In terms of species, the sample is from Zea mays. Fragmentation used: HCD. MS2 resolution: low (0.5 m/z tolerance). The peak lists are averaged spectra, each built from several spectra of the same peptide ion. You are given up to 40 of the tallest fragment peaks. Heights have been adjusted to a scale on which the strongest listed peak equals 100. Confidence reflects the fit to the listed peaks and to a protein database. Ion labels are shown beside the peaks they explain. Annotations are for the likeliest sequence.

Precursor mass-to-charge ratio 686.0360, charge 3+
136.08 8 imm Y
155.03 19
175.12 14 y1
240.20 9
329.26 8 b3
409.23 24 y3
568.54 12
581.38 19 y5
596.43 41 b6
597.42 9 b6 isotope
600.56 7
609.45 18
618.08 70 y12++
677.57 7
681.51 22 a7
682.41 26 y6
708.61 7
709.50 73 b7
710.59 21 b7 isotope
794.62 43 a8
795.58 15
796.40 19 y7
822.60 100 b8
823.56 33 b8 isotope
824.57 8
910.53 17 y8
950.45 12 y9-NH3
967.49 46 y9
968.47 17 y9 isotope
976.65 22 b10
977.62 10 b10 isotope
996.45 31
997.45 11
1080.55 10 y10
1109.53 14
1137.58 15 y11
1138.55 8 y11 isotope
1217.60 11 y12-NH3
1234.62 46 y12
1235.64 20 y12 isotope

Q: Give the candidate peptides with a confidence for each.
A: TARPAVILPGLGNNTGDYAR
Confidence: near certain
Competing matches: nothing close

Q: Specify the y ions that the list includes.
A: y1, y3, y5, y6, y7, y8, y9, y10, y11 and y12.

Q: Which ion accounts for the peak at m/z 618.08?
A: mz=618.08; ion=y12++; description=the last 12 residues (PGLGNNTGDYAR), charge 2+

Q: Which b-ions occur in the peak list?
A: b3, b6, b7, b8 and b10.

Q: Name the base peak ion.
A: m/z 822.60 = b8; the first 8 residues (TARPAVIL), charge 1+.